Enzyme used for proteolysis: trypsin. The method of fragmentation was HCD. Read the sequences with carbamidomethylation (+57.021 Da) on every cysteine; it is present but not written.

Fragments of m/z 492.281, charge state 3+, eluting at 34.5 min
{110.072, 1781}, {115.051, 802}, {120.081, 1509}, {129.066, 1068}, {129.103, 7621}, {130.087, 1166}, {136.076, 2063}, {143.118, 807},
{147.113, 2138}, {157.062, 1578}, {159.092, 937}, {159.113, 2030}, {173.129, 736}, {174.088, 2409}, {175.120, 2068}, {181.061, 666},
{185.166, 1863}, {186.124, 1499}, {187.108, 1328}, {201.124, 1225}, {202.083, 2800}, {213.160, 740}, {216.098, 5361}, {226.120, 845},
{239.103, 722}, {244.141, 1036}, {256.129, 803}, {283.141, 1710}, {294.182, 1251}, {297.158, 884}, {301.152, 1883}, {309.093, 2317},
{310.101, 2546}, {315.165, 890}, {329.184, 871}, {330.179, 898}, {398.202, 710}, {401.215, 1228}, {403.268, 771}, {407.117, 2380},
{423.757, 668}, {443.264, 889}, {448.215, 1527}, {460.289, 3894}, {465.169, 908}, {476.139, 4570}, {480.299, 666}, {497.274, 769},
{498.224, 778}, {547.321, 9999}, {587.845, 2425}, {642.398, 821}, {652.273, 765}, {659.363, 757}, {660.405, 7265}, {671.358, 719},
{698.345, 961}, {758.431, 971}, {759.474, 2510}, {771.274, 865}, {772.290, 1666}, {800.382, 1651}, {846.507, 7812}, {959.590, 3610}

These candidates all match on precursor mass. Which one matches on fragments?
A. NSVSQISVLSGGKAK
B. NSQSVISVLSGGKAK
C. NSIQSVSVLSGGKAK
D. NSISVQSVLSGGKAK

Choice A (NSVSQISVLSGGKAK). The b and y ion matches total 13 for A, 11 for B, 10 for C and 10 for D.

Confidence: 99%
Interpreted peaks:
* 115.051 = int(GG)
* 129.103 = y1-H2O
* 130.087 = y1-NH3
* 147.113 = y1
* 159.113 = int(SV-CO)
* 174.088 = a2
* 185.166 = int(VL-CO)
* 186.124 = int(GK)
* 187.108 = int(SV)
* 201.124 = y2-NH3
* 202.083 = b2
* 213.160 = int(VL)
* 216.098 = int(SQ)
* 283.141 = b3-H2O
* 297.158 = int(VSQ-H2O)
* 301.152 = b3
* 315.165 = int(VSQ)
* 329.184 = int(SQI)
* 330.179 = int(SGGK)
* 403.268 = y4
* 423.757 = y9(2+)
* 443.264 = y5-NH3
* 460.289 = y5
* 480.299 = y10(2+)
* 547.321 = y6
* 587.845 = y12(2+)
* 642.398 = y7-H2O
* 660.405 = y7
* 698.345 = b7-H2O
* 759.474 = y8
* 846.507 = y9
* 959.590 = y10